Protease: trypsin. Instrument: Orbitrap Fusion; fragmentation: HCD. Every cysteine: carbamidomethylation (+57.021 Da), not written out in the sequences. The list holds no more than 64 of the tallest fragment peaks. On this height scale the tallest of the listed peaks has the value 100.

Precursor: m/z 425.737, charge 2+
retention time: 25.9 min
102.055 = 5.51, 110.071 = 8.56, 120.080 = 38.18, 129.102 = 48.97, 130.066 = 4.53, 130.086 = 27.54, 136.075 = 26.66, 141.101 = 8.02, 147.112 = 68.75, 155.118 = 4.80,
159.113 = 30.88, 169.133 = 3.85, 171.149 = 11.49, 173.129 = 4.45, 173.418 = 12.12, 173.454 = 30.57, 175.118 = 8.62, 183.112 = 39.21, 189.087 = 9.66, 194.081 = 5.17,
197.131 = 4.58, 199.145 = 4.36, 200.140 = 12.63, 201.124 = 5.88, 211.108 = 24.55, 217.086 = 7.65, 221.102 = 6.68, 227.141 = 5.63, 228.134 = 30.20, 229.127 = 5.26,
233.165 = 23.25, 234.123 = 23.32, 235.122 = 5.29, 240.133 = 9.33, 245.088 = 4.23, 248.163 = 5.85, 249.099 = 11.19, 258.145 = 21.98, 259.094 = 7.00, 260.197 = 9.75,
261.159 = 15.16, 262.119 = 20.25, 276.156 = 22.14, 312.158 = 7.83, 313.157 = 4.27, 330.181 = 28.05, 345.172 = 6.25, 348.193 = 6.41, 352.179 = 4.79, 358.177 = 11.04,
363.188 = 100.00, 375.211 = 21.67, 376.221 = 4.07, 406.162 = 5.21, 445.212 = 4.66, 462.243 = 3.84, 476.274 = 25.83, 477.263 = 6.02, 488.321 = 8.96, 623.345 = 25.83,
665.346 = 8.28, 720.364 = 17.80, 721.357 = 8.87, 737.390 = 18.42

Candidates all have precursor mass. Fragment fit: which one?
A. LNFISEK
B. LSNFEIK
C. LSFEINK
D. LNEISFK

Answer: A
How many b and y ions does each candidate match? 7 for A, 5 for B, 5 for C and 4 for D.

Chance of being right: 0.99
Peaks accounted for: 147.112 -> y1; 276.156 -> y2; 363.188 -> y3; 476.274 -> y4; 623.345 -> y5; 737.390 -> y6; 228.134 -> b2; 129.102 -> y1-H2O; 130.086 -> y1-NH3; 258.145 -> y2-H2O; 345.172 -> y3-H2O; 720.364 -> y6-NH3; 211.108 -> b2-NH3; 358.177 -> b3-NH3; 200.140 -> a2; 173.129 -> int. IS-CO; 183.112 -> int. IS-H2O; 201.124 -> int. IS; 233.165 -> int. FI-CO; 234.123 -> int. NF-CO; 261.159 -> int. FI; 262.119 -> int. NF; 330.181 -> int. FIS-H2O; 348.193 -> int. FIS; 102.055 -> immonium E; 120.080 -> immonium F